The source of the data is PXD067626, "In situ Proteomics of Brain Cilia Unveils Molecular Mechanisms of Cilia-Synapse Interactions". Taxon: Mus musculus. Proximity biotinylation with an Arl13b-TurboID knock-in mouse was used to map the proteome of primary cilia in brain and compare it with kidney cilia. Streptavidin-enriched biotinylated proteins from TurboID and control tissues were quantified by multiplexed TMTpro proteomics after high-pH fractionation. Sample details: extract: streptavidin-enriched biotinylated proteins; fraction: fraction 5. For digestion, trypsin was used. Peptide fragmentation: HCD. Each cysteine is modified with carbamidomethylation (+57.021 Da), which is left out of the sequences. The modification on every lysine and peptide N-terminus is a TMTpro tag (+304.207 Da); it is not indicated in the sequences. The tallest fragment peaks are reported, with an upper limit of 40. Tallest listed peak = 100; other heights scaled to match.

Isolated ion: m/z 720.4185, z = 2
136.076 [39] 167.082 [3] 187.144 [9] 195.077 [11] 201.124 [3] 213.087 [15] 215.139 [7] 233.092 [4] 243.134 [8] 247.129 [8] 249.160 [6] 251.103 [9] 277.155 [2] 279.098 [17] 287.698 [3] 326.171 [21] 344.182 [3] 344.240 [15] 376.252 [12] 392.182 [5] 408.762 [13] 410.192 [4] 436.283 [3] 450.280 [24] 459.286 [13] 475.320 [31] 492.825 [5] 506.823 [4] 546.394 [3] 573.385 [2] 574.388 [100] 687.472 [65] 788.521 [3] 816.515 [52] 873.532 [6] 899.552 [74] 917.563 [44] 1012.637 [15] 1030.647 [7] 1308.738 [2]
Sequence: AVVLETLYDL
Match confidence: 99%
Mass error: -1.3 ppm | Bond coverage: 9 of 9 | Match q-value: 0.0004 | Protein match: Glycogen debranching enzyme (Agl, F8VPN4) | Location: 1523-1532 | Neutral mass: 1438.822 Da | Peptide ends: one end was not made by the enzyme | Stretches of unproven order: none
What each peak is: 136.08 [imm(Y)], 187.14 [int(TL-CO)], 215.14 [int(TL)], 243.13 [int(LE)], 247.13 [y2], 249.16 [int(LY-CO)], 251.10 [int(YD-CO)], 277.16 [int(LY)], 279.10 [int(YD)], 326.17 [int(LET-H2O)], 344.18 [int(LET)], 376.25 [b1], 392.18 [y3-H2O], 410.19 [y3], 475.32 [b2], 546.39 [a3], 574.39 [b3], 687.47 [b4], 788.52 [a5], 816.52 [b5], 899.55 [b6-H2O], 917.56 [b6], 1012.64 [b7-H2O], 1030.65 [b7], 1308.74 [b9]